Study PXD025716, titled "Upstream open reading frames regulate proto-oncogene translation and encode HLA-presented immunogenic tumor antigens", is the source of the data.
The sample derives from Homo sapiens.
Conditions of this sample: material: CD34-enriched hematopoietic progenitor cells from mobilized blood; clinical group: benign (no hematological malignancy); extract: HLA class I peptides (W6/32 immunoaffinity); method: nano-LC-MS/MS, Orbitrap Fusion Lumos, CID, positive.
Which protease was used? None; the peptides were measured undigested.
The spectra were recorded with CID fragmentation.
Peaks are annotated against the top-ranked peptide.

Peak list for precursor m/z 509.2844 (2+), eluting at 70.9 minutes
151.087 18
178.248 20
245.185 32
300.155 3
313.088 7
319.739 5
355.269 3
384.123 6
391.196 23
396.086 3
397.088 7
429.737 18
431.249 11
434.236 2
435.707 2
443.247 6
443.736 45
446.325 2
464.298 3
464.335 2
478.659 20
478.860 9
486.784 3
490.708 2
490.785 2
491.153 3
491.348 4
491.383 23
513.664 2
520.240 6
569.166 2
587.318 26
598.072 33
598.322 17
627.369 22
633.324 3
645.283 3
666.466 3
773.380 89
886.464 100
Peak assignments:
886.464  b8+
773.380  b7+
443.736  b8++
245.185  y2+
587.318  b5+
391.196  b3+
627.369  y6+
431.249  y4+
300.155  internal GEI
Hits:
1. KFDPVGEIL, probability 0.99
Mods: none | Calculated monoisotopic mass: 1016.5542 Da | Precursor error: -0.0 ppm | Share of listed intensity explained: 60% | Taxon: Homo sapiens | Neutral mass: 1016.554 Da